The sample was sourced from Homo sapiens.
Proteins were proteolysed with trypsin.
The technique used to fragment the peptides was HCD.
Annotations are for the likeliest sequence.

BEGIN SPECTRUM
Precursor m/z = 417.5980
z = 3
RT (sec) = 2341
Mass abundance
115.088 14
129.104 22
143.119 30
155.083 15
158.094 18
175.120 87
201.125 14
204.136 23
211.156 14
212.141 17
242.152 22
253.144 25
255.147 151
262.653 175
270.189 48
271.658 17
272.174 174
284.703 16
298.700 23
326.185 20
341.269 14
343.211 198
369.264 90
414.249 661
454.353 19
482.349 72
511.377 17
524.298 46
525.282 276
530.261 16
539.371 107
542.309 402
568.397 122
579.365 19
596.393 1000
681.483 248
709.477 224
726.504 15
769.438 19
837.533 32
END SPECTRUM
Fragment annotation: y1 175.120; y2 272.174; y3 343.211; y4 414.249; y5 542.309; y5^2 271.658; y8 769.438; b3 369.264; b4 482.349; b5 539.371; b5^2 270.189; b6 596.393; b6^2 298.700; b7 709.477; b8 837.533; y1-NH3 158.094; y2-NH3 255.147; y3-NH3 326.185; y5-NH3 525.282; b6-NH3 579.365; a3 341.269; a4 454.353; a5 511.377; a6 568.397; a7 681.483; int. LQ 242.152
Best hit: RVLLGGLQAAPR, probability 99%
Modified residues: none; Formula: C55H99N19O14; Share of listed intensity explained: 90%; Bond coverage: 9 of 11; Taxon: Homo sapiens; Neutral mass: 1249.772 Da